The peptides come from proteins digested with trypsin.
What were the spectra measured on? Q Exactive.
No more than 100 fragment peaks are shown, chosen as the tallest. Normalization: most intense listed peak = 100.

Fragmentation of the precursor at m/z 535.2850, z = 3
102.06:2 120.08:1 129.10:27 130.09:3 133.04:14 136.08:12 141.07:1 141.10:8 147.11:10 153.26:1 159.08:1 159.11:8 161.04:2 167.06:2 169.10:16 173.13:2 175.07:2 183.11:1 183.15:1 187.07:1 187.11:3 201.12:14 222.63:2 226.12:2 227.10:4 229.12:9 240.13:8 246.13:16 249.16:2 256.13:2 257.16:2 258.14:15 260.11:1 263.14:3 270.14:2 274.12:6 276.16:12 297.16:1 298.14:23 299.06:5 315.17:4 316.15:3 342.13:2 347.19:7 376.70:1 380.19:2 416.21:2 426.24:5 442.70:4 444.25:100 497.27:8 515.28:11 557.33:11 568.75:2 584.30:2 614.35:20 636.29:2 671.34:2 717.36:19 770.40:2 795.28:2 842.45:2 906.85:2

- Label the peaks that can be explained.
  - 102.06: Imm-E
- 129.10: y1-H2O
- 130.09: y1-NH3
- 133.04: Imm-C(cam)
- 141.10: int(PA-CO)
- 147.11: y1
- 159.08: a2
- 159.11: int(VS-CO)
- 169.10: int(PA)
- 173.13: int(TV-CO)
- 175.07: int(SS)
- 183.11: int(TV-H2O)
- 187.07: b2
- 187.11: int(VS)
- 201.12: int(TV)
- 222.63: y4++
- 246.13: int(C(cam)I-CO)
- 258.14: b5++
- 260.11: int(VC(cam))
- 274.12: int(C(cam)I)
- 276.16: y2
- 297.16: b3-H2O
- 298.14: b3-NH3
- 315.17: b3
- 347.19: y3
- 416.21: b4
- 426.24: y4-H2O
- 444.25: y4
- 497.27: b5-H2O
- 515.28: b5
- 557.33: y5
- 614.35: b6
- 717.36: y6
- 770.40: b8-H2O

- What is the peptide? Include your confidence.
  ADKTVVSSVC(cam)IPAEK
ID confidence: high, 99%

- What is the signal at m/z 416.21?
  Assignment for m/z 416.21: b4, i.e. the first 4 residues (ADKT), charge 1+.

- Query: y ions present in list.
  y1, y2, y3, y4, y5 and y6.